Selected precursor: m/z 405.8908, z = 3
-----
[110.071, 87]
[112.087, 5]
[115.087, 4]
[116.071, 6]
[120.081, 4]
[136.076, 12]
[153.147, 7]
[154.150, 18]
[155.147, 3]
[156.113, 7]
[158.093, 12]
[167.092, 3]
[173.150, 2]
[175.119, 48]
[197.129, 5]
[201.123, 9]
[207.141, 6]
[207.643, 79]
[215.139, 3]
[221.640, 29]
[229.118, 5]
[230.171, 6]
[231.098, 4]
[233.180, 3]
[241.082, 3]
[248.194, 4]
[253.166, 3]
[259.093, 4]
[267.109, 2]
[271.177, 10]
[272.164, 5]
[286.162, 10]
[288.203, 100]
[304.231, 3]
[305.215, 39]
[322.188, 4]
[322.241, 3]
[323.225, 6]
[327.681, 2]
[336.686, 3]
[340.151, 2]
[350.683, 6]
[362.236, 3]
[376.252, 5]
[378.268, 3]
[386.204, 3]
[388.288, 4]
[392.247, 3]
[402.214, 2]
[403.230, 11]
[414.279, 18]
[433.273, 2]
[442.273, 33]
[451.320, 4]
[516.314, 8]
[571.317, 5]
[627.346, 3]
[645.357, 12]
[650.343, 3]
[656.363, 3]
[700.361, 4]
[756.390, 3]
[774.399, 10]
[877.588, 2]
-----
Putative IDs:
1. (+304.21)-HEEIDLR 0.99
PTMs: a TMTpro tag on the N-terminus | Chemical formula: C46[13C]7H87N13[15N]2O17 | Theoretical neutral mass: 1214.6580 Da | Bonds covered: 6 of 6 | Protein's organism: Homo sapiens | Cleavage: one end was not made by the enzyme | Order not shown by the fragments: none
Peak assignments: immonium H 110.071, immonium R-NH3 112.087, y1-NH3 158.093, y1 175.119, internal ID-CO 201.123, b1^2 221.640, internal ID 229.118, internal EE-CO 231.098, internal EE-H2O 241.082, internal EE 259.093, y2-NH3 271.177, b2^2 286.162, y2 288.203, cleaved tag 305.215, b3^2 350.683, y3-NH3 386.204, y3 403.230, a1 414.279, b1 442.273, y4 516.314, b2 571.317, y5-H2O 627.346, y5 645.357, b3 700.361, y6-H2O 756.390, y6 774.399

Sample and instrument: Organism(s): Homo sapiens. LNCaP nuclear lysates treated with RNA ligands; SPROX, TPP or triple helix pulldown; iFASP digestion, TMT 16-plex labelling, offline C18 cleanup; LC-MS/MS on Orbitrap Exploris 480. The proteins were cleaved with trypsin. Spectra from Orbitrap Exploris 480, fragmentation method HCD.